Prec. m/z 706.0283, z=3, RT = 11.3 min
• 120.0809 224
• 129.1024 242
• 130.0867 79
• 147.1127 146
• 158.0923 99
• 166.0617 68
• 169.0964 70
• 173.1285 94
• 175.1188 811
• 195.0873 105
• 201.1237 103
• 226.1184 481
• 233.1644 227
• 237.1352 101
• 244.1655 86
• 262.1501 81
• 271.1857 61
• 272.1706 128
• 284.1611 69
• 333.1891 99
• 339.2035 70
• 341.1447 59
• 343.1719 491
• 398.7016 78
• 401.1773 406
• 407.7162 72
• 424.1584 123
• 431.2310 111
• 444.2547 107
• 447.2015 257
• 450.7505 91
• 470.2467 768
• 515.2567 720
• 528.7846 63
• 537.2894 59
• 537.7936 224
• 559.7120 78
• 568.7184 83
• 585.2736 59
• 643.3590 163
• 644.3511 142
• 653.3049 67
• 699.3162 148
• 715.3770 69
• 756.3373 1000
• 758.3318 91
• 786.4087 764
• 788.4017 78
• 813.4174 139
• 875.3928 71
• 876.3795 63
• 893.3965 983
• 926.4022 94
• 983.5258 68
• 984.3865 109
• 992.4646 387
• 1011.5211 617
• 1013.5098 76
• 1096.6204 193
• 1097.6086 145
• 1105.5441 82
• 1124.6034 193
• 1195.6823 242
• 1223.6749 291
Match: VTSRPSSAPQIVHGNDHASR - confident
Elemental formula: C87H142N32O30
Calculated mass: 2115.0570 Da
Cleavages seen: 14 of 19
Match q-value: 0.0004
Protein: Guanine nucleotide-binding protein-like 3-like protein (Gnl3l, Q6PGG6)
Residues: 29-48
Taxon: Mus musculus
Order taken from the database: V1-T2, S3-R4, P5-S7, P9-Q10
Peak labels:
• 120.0809 224 ?
• 129.1024 242 ?
• 130.0867 79 ?
• 147.1127 146 ?
• 158.0923 99 y1-NH3
• 166.0617 68 ?
• 169.0964 70 int AP
• 173.1285 94 a2
• 175.1188 811 y1
• 195.0873 105 int HG
• 201.1237 103 b2
• 226.1184 481 int PQ
• 233.1644 227 ?
• 237.1352 101 int VH
• 244.1655 86 ?
• 262.1501 81 y2
• 271.1857 61 ?
• 272.1706 128 ?
• 284.1611 69 ?
• 333.1891 99 y3
• 339.2035 70 int PQI
• 341.1447 59 ?
• 343.1719 491 ?
• 398.7016 78 ?
• 401.1773 406 ?
• 407.7162 72 ?
• 424.1584 123 int HGND
• 431.2310 111 ?
• 444.2547 107 b4
• 447.2015 257 y8²⁺
• 450.7505 91 ?
• 470.2467 768 y4
• 515.2567 720 ?
• 528.7846 63 ?
• 537.2894 59 ?
• 537.7936 224 ?
• 559.7120 78 ?
• 568.7184 83 ?
• 585.2736 59 y5
• 643.3590 163 ?
• 644.3511 142 ?
• 653.3049 67 ?
• 699.3162 148 y6
• 715.3770 69 b7
• 756.3373 1000 y7
• 758.3318 91 ?
• 786.4087 764 b8
• 788.4017 78 ?
• 813.4174 139 ?
• 875.3928 71 y8-H2O
• 876.3795 63 ?
• 893.3965 983 y8
• 926.4022 94 ?
• 983.5258 68 a10
• 984.3865 109 ?
• 992.4646 387 y9
• 1011.5211 617 b10
• 1013.5098 76 ?
• 1096.6204 193 ?
• 1097.6086 145 ?
• 1105.5441 82 y10
• 1124.6034 193 b11
• 1195.6823 242 a12
• 1223.6749 291 b12

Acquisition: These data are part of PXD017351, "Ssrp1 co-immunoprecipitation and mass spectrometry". This sample is of Mus musculus origin. Recorded for this sample: strain: E14 embryonic stem cells; material: cells; treatment: bait: 3HA-Ssrp1; extract: anti-HA immunoprecipitation. Proteolytic enzyme: trypsin. Instrument: Q Exactive; fragmentation: HCD.